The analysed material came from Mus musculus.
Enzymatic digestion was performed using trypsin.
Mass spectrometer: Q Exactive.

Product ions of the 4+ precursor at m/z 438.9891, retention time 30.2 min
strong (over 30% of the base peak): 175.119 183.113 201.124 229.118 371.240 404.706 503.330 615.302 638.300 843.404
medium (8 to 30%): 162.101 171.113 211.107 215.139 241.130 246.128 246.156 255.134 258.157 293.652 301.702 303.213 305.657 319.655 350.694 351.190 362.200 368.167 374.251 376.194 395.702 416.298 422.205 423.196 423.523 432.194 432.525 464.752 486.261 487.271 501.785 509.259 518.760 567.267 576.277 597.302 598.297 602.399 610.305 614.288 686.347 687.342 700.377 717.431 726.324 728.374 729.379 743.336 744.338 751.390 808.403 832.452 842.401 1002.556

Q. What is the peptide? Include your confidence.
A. RGHTGEIGLDDVSLKR, 0.99

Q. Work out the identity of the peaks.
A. int IG (171.113), y_1 (175.119), int SL-H2O (183.113), int SL (201.124), int LD (229.118), b_5-H2O++ (246.128), b_5++ (255.134), y_5++ (301.702), y_2 (303.213), b_6++ (319.655), b_3 (351.190), b_7++ (376.194), b_8-H2O++ (395.702), b_8++ (404.706), y_3 (416.298), y_9++ (501.785), y_4 (503.330), b_5 (509.259), b_10++ (518.760), b_11-H2O++ (567.267), b_11++ (576.277), y_5 (602.399), a_6 (610.305), b_6 (638.300), y_6 (717.431), b_7 (751.390), b_8 (808.403), y_7 (832.452), y_9 (1002.556)

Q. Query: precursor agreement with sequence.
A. Against the calculated m/z of 438.9892, the error is -0.3 ppm.